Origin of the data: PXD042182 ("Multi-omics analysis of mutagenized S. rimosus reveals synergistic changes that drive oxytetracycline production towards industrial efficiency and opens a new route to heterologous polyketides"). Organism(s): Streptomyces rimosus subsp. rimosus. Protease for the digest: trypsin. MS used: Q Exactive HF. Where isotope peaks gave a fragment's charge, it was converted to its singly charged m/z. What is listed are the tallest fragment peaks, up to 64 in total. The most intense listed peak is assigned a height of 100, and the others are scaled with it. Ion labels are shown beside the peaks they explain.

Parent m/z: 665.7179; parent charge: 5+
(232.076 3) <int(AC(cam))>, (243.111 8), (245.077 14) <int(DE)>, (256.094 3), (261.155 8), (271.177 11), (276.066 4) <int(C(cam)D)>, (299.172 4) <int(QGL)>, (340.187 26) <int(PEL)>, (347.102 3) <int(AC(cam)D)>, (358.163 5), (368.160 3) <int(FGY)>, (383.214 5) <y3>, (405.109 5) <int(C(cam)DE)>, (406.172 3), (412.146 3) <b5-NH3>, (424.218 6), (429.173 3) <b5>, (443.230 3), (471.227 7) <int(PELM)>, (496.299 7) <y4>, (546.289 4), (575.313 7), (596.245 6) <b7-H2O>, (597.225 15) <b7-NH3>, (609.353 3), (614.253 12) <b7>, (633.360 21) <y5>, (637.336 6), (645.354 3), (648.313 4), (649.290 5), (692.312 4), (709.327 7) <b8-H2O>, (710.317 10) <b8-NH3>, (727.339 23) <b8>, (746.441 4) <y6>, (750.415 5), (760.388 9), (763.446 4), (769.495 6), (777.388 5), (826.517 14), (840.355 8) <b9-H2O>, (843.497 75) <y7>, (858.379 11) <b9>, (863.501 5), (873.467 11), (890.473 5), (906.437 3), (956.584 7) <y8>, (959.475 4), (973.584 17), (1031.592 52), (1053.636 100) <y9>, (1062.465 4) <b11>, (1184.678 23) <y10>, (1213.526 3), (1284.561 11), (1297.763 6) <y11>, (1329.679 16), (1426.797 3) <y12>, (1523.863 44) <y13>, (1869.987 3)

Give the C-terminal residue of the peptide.
Arginine (R).

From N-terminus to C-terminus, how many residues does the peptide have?
30 amino acid residues.

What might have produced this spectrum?
QGAGDQGLMFGYAC(cam)DETPELMPLPIHLAHR [0.99]

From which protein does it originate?
S-adenosylmethionine synthase (metK, A0ABY3ZBU8), residues 125 to 154.

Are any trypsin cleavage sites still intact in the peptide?
Missed cleavages: none.